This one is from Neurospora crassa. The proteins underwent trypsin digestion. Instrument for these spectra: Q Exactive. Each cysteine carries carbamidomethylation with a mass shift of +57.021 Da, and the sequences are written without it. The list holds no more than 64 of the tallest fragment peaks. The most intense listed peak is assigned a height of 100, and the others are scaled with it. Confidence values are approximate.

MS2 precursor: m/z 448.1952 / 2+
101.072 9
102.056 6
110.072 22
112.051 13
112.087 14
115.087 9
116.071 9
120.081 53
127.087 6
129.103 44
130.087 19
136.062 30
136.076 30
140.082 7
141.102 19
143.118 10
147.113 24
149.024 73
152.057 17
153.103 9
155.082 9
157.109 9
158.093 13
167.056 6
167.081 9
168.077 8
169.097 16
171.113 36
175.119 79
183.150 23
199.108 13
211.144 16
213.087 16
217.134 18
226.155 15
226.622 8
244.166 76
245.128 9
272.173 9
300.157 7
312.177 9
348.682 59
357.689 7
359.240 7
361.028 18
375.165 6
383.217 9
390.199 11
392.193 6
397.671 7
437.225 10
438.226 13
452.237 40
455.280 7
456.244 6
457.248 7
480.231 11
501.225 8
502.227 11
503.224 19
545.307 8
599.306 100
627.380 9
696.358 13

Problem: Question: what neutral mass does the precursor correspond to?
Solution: First m/z − 1.00728, then × 2: 894.376 Da.

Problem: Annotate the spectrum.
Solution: 175.119: y1; 312.177: y2; 383.217: y3; 397.671: y6++; 199.108: b2; 157.109: y1-H2O; 158.093: y1-NH3; 452.237: y4-H3PO4; 226.622: y4-H3PO4++; 599.306: y5-H3PO4; 300.157: y5-H3PO4++; 696.358: y6-H3PO4; 348.682: y6-H3PO4++; 171.113: a2; 110.072: imm H; 112.087: imm R-NH3; 120.081: imm F

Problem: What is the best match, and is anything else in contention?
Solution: {"TPFS(ph)AHR": "99%"}

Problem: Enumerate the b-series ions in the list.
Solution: b2.